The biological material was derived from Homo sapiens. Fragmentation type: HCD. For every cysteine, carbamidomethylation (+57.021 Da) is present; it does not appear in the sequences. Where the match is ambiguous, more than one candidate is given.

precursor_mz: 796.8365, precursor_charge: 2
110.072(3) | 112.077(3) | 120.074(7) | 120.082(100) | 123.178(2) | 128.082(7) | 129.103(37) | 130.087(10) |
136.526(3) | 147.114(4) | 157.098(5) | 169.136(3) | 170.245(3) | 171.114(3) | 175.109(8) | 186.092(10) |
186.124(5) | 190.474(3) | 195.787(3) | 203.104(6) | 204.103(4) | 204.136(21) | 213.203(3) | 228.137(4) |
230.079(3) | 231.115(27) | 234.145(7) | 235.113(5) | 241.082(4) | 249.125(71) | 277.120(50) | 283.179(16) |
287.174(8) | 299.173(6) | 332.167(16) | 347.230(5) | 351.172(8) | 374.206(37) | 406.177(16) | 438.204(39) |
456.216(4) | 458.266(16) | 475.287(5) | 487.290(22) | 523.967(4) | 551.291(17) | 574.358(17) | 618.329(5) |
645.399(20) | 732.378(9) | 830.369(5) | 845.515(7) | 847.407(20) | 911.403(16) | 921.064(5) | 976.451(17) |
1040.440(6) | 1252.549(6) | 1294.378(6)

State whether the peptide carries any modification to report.
Yes, it bears oxidation on M11.

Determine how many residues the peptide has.
13 residues in total.

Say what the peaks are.
147.11 → y1 +K
204.14 → y2 +G
351.17 → y3 +M[Oxidation]
438.20 → y4 +S
551.29 → y5 +L
911.40 → y8 +DNM
1040.44 → y9 +E
277.12 → b2 +EF
129.10 → y1-H2O
130.09 → y1-NH3
186.12 → y2-H2O
287.17 → y3-CH4SO
374.21 → y4-CH4SO
487.29 → y5-CH4SO
618.33 → y6-CH4SO
732.38 → y7-CH4SO
847.41 → y8-CH4SO
976.45 → y9-CH4SO
406.18 → b3-H2O
249.13 → a2
230.08 → internal DN
332.17 → internal MLS
120.08 → imm. F

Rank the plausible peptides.
EFFEEDNMLSM[Oxidation]GK, probability 99%

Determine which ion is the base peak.
The identity of the m/z 120.082 peak is imm. F: the immonium ion of phenylalanine.

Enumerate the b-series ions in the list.
b2.

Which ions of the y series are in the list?
y1, y2, y3, y4, y5, y8 and y9.

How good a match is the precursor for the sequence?
The calculated m/z is 796.8340, so the error is +3.1 ppm.